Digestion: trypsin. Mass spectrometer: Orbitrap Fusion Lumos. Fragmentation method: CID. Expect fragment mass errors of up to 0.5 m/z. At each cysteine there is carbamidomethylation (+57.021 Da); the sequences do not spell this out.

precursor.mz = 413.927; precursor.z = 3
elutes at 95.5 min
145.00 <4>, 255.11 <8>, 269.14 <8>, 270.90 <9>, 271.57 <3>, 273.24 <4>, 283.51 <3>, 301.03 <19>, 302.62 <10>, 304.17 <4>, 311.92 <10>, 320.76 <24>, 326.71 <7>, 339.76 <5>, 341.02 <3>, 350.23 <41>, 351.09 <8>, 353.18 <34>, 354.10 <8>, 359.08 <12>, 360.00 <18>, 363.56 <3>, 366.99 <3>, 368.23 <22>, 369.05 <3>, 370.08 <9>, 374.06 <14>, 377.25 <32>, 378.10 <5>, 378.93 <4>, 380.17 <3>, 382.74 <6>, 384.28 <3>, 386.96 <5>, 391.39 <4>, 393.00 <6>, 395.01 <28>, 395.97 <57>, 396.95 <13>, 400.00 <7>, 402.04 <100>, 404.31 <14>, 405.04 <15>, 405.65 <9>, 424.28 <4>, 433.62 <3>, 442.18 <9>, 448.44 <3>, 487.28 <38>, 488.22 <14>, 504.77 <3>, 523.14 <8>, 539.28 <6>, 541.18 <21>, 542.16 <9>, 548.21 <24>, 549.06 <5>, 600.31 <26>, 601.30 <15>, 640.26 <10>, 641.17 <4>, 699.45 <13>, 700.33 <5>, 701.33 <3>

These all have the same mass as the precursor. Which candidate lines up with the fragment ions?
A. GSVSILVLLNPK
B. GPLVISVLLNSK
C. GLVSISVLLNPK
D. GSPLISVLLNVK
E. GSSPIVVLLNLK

Option E.

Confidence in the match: secure, 99%
Fragment matches:
374.06: y3
487.28: y4
600.31: y5
699.45: y6
350.23: y6^2
504.77: y9^2
548.21: y10^2
145.00: b2
442.18: b5
541.18: b6
640.26: b7
320.76: b7^2
377.25: b8^2
368.23: b8-18^2
488.22: y4 M+1
542.16: b6 M+1
641.17: b7 M+1
700.33: y6 M+1